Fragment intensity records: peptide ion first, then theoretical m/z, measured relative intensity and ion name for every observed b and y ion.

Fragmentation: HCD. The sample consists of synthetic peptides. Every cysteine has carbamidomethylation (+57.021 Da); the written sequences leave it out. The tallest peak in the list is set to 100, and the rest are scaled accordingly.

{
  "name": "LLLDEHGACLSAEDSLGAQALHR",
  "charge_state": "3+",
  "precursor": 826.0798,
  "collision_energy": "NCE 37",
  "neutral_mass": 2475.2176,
  "mz_array": [175.119, 227.175, 312.178, 340.259, 348.201, 376.712, 425.262, 433.254, 455.286, 476.770, 496.299, 505.242, 561.784, 605.300, 624.358, 695.395, 721.388, 752.416, 778.409, 849.446, 865.500, 946.955, 952.532, 1009.477, 1011.477, 1067.559, 1122.561, 1125.532, 1196.602, 1209.593, 1267.639, 1280.630, 1354.671, 1409.673, 1467.755, 1524.700, 1611.732, 1627.786, 1755.844],
  "intensity_array": [27, 24, 15, 2, 2, 6, 12, 3, 1, 2, 19, 3, 1, 3, 18, 18, 7, 100, 6, 11, 19, 2, 23, 17, 3, 19, 8, 1, 9, 5, 6, 3, 7, 2, 2, 1, 2, 1, 2],
  "ion": ["y1", "b2", "y2", "b3", "y6++", "y7++", "y3", "y8++", "b4", "y9++", "y4", "b9++", "b10++", "b11++", "y5", "y6", "b6", "y7", "b7", "b8", "y8", "y18++", "y9", "b9", "y19++", "y10", "b10", "y21++", "y11", "b11", "y12", "b12", "y13", "b13", "y14", "b14", "b15", "y15", "y17"]
}

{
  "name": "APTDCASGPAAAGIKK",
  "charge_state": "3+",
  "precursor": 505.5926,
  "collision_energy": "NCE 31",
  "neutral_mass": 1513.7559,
  "mz_array": [147.113, 169.097, 258.679, 270.145, 275.208, 294.197, 378.242, 385.172, 388.292, 406.753, 445.313, 450.269, 485.788, 516.350, 545.202, 565.803, 587.388, 616.240, 623.316, 658.425, 673.840, 703.272, 722.367, 755.477, 760.293, 812.499, 857.346, 899.531, 928.383, 970.568, 999.420, 1130.599],
  "intensity_array": [19, 29, 9, 5, 29, 15, 84, 6, 5, 37, 53, 12, 8, 76, 28, 27, 100, 18, 25, 76, 60, 5, 26, 46, 87, 34, 7, 32, 21, 13, 3, 4],
  "ion": ["y1", "b2", "y5++", "b3", "y2", "y6++", "y8++", "b4", "y3", "y9++", "y4", "y10++", "y11++", "y5", "b5", "y12++", "y6", "b6", "y13++", "y7", "y14++", "b7", "y15++", "y8", "b8", "y9", "b9", "y10", "b10", "y11", "b11", "y12"]
}

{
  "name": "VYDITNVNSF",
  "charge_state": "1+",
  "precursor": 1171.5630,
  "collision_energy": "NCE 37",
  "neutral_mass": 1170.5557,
  "mz_array": [166.086, 253.118, 263.139, 367.161, 378.166, 491.250, 592.298, 706.341, 805.409],
  "intensity_array": [3, 5, 26, 4, 100, 3, 4, 4, 1],
  "ion": ["y1", "y2", "b2", "y3", "b3", "b4", "b5", "b6", "b7"]
}